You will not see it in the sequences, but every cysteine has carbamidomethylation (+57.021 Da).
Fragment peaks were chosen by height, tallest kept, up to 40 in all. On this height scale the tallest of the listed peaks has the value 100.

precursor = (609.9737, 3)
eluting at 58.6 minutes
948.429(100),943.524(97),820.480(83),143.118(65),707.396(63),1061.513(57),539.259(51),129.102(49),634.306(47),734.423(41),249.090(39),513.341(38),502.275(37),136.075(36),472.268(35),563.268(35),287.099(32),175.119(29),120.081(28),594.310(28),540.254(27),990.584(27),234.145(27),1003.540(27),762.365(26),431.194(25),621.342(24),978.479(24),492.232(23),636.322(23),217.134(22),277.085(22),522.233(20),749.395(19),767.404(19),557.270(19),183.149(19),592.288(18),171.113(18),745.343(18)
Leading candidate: GLGTGGNPLLGEQAAEESK (firm, 99%)
Precursor mass error: -1.0 ppm | Matched intensity: 40% | Bonds covered: 9 of 18 | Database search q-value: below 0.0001 | Residues the ladder does not order: G1-L2, G3-N7, P8-L9, G11-E12, S18-K19
Ions assigned:
* 234.15 = y2
* 492.23 = y4
* 563.27 = y5
* 634.31 = y6
* 762.37 = y7
* 948.43 = y9
* 1061.51 = y10
* 171.11 = b2
* 557.27 = b7
* 767.40 = b9
* 129.10 = y1-H2O
* 745.34 = y7-NH3
* 539.26 = b7-H2O
* 749.40 = b9-H2O
* 143.12 = a2

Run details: The sample was taken from Lathyrus oleraceus. The sample: material: chloroplast membrane fraction; extract: sucrose gradient membrane fraction, in-gel tryptic digest. Enzyme: trypsin. Data were collected on Orbitrap Eclipse.